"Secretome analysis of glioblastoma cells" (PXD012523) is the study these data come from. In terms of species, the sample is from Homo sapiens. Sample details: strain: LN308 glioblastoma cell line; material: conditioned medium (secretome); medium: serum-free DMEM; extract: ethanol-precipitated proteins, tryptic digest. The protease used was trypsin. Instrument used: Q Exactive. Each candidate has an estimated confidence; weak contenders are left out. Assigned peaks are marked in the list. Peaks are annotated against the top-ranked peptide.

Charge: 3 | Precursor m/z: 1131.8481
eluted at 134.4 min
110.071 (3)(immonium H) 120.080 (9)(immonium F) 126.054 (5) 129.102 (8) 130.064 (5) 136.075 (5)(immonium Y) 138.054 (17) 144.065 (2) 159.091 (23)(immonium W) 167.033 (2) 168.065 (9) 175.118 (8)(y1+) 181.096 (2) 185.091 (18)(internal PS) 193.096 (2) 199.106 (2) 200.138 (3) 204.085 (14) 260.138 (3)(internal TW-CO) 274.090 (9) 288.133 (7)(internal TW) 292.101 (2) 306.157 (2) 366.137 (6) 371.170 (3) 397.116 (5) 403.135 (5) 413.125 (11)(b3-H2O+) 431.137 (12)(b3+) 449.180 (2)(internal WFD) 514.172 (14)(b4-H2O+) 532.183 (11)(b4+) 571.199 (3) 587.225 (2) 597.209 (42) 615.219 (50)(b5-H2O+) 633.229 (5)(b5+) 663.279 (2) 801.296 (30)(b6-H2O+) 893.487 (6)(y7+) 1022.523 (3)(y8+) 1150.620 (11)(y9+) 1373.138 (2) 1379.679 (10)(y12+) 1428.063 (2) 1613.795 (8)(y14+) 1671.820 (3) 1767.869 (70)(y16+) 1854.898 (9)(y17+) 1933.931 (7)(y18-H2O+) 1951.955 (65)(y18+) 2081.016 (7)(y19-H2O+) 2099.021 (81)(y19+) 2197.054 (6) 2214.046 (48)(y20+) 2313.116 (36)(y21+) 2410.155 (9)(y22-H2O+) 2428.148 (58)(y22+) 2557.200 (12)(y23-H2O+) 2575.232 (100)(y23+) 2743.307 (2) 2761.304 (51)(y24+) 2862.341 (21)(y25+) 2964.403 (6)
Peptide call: C[Pyro-carbamidomethyl]TWTTWFDVDFPSPGPHGGDKETYNNIIR
ID confidence: 70%
Could also be: something unlisted (30%)
Measured neutral mass: 3392.522 Da